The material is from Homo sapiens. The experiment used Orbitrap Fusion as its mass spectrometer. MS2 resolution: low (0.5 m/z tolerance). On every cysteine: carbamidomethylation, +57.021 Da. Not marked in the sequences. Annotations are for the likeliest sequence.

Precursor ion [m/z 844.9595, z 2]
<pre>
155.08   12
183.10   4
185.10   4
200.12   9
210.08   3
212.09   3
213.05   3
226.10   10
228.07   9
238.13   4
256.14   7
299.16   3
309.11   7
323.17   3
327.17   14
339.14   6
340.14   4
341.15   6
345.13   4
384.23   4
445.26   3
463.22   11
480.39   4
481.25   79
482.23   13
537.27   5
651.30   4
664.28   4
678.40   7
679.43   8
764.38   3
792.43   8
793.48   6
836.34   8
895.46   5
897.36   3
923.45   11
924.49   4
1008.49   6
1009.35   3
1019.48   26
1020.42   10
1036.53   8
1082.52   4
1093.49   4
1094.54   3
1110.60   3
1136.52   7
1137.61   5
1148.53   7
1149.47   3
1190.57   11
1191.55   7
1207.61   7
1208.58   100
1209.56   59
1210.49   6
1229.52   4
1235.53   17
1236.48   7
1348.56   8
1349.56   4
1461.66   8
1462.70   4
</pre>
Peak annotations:
- 155.08: y1+
- 226.10: y2+
- 309.11: y3-H2O+
- 327.17: y3+
- 339.14: b3+
- 384.23: y4+
- 463.22: y5-H2O+
- 481.25: y5+
- 482.23: y5+ isotope
- 651.30: a6+
- 679.43: b6+
- 764.38: a7+
- 792.43: b7+
- 895.46: a8+
- 897.36: y9+
- 923.45: b8+
- 924.49: b8+ isotope
- 1019.48: b9-NH3+
- 1020.42: b9-NH3+ isotope
- 1036.53: b9+
- 1093.49: b10+
- 1094.54: b10+ isotope
- 1190.57: b11-H2O+
- 1208.58: b11+
- 1209.56: b11+ isotope
Possible sequences:
* R[Label:13C(6)15N(4)]GDINLLMLGDPGTAK[Label:13C(6)15N(2)]: confident
Precursor mass error: -0.1 ppm
Backbone bonds with an ion: 11 of 15
Protein match: DNA replication licensing factor MCM5 (MCM5, P33992)
Protein positions: 372-387
Organism: Homo sapiens
Observed mass: 1687.904 Da